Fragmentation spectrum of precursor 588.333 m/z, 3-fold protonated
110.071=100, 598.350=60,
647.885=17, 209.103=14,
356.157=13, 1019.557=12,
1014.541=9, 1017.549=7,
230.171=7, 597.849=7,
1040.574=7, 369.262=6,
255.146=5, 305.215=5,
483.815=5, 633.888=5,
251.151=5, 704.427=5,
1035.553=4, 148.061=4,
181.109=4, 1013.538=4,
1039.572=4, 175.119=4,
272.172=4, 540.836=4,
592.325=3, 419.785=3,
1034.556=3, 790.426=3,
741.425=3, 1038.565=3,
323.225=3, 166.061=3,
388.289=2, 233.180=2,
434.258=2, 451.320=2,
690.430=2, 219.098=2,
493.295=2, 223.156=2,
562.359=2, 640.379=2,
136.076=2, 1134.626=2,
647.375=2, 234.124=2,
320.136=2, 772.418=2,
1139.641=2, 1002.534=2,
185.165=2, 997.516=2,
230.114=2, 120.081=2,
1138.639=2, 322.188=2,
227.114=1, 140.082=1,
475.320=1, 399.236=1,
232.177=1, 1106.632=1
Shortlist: {"(+304.21)-K(+304.21)TQNDVLHAE": "99%"}
Elemental formula: C64[13C]14H129N17[15N]4O24
Protein match: Radixin (RDX, P35241)
Protein's organism: Homo sapiens
Measured neutral mass: 1761.977 Da
Fragment annotation: y1 = 148.061 | y2 = 219.098 | y3 = 356.157 | b1^2 = 369.262 | b2^2 = 419.785 | b3^2 = 483.815 | b4^2 = 540.836 | b5^2 = 598.350 | b6^2 = 647.885 | b7^2 = 704.427 | internal HA-CO = 181.109 | internal HA = 209.103 | internal LH-CO = 223.156 | internal TQ = 230.114 | internal LH = 251.151 | internal LHA = 322.188 | H immonium = 110.071 | tag ion = 305.215

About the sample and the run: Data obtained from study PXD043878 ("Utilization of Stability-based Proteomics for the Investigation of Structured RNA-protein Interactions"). Species: Homo sapiens. Sample conditions: strain: LNCaP; material: nuclear lysate. The digestion used trypsin. Instrument: Orbitrap Exploris 480 (fragmentation by HCD).